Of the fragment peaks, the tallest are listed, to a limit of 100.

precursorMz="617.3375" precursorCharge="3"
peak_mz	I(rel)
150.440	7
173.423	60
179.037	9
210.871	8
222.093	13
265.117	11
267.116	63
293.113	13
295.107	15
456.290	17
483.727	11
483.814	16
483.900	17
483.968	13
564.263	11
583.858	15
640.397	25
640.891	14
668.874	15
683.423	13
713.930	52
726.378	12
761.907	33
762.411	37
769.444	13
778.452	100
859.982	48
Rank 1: MYEFLDRLVNLALPR
Match confidence: confident, 99%
Lower-ranked matches: -
Elemental formula: C85H136N22O22S
Precursor mass error: -0.7 ppm
Explained intensity: 58%
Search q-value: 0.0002
Peaks accounted for: internal YE-CO 265.117 | a2 267.116 | internal YE 293.113 | b2 295.107 | y4 456.290 | y10^2+ 583.858 | y11^2+ 640.397 | y6 683.423 | y12^2+ 713.930 | y13-H2O^2+ 769.444 | y13^2+ 778.452 | y14^2+ 859.982

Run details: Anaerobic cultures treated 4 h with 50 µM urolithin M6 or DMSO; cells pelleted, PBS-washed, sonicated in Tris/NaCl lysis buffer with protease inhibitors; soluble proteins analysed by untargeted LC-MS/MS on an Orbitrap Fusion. Sample conditions: material: cell lysate; treatment: vehicle (DMSO); time: 4 h. Proteins were digested with trypsin. These spectra were measured on Orbitrap Fusion.